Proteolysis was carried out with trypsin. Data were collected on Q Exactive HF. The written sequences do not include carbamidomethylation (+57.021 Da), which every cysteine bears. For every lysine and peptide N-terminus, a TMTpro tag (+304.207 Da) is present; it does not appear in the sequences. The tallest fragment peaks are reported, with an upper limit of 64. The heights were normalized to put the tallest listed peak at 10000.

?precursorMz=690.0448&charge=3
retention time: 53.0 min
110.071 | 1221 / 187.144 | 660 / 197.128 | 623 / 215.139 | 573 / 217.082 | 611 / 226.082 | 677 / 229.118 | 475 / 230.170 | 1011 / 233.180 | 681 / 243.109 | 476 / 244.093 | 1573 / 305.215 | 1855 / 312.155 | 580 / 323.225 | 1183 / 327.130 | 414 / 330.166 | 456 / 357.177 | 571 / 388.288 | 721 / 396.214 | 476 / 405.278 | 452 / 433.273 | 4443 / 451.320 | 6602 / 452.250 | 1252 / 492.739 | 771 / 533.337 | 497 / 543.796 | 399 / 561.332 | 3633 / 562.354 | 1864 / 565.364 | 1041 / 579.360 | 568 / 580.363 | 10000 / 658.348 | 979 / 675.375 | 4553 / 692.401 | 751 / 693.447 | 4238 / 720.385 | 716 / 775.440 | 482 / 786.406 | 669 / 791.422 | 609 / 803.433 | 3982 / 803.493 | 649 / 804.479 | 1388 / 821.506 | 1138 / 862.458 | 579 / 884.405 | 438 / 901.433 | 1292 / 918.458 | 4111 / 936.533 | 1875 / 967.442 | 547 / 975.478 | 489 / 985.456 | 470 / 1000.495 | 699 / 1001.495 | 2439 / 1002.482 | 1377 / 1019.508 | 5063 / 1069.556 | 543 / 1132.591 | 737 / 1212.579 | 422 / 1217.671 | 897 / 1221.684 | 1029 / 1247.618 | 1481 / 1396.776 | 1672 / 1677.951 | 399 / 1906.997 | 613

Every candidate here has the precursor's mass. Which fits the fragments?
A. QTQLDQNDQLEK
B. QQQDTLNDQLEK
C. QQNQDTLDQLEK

Chosen: C (QQNQDTLDQLEK). Compare the matched b and y ions: 8 for A, 9 for B and 13 for C.

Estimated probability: 0.99
Ions assigned: 580.363 (y2) | 451.320 (y1) | 1019.508 (b6) | 675.375 (b3) | 433.273 (b1) | 693.447 (y3) | 918.458 (b5) | 803.433 (b4) | 561.332 (b2) | 1001.495 (b6-H2O) | 936.533 (y5) | 562.354 (y2-H2O) | 305.215 (intact tag) | 244.093 (internal QD) | 1247.618 (b8) | 804.479 (y4-NH3) | 1002.482 (b6-NH3) | 901.433 (b5-NH3) | 821.506 (y4) | 658.348 (b3-NH3) | 1132.591 (b7) | 786.406 (b4-NH3) | 187.144 (internal TL-CO) | 803.493 (y4-H2O) | 197.128 (internal TL-H2O) | 217.082 (internal DT) | 312.155 (internal DTL-H2O) | 215.139 (internal TL) | 357.177 (internal LDQ) | 533.337 (a2) | 775.440 (a4) | 243.109 (internal QN) | 229.118 (internal LD) | 330.166 (internal DTL) | 405.278 (a1)